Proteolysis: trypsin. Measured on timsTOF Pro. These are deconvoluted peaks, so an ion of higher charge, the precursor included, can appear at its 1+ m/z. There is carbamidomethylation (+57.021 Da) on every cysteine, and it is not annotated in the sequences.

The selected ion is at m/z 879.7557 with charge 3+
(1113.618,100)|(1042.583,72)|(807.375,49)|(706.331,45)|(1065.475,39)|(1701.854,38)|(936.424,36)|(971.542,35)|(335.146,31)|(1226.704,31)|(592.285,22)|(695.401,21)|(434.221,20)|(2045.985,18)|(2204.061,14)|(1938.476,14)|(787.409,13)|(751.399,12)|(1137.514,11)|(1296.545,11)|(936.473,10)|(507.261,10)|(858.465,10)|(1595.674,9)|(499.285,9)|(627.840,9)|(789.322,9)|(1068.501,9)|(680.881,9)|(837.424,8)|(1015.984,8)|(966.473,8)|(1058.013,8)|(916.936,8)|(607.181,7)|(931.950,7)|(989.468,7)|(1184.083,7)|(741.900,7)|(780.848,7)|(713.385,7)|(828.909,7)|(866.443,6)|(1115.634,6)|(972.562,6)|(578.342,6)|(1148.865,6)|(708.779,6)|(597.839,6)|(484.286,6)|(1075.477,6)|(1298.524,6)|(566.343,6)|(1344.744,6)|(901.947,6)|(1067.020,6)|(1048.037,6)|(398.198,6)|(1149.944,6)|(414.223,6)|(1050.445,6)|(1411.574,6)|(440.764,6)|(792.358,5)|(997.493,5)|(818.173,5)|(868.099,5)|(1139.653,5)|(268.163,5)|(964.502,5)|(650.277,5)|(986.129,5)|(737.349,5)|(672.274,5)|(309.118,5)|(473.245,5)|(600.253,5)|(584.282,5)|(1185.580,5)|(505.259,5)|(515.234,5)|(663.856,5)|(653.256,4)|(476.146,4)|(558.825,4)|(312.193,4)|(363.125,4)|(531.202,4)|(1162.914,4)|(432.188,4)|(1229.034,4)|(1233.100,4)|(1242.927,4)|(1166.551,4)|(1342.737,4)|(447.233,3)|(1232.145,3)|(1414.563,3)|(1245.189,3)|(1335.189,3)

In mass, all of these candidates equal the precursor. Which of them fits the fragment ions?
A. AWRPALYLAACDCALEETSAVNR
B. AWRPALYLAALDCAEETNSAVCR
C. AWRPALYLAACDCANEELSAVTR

Answer B: AWRPALYLAALDCAEETNSAVCR.

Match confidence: almost certain, 99%
Identified fragments:
- 1113.618: b10
- 1042.583: b9
- 807.375: y7
- 706.331: y6
- 1065.475: y9
- 1701.854: b15
- 936.424: y8
- 971.542: b8
- 335.146: y2
- 1226.704: b11
- 592.285: y5
- 695.401: b6
- 434.221: y3
- 2045.985: b18
- 2204.061: b20
- 751.399: b13++
- 1296.545: y11
- 858.465: b7
- 1595.674: y14
- 789.322: y14-H2O++
- 966.473: b17++
- 1058.013: b19-H2O++
- 1067.020: b19++
- 414.223: b3
- 1411.574: y12
- 505.259: y4
- 476.146: int DCAE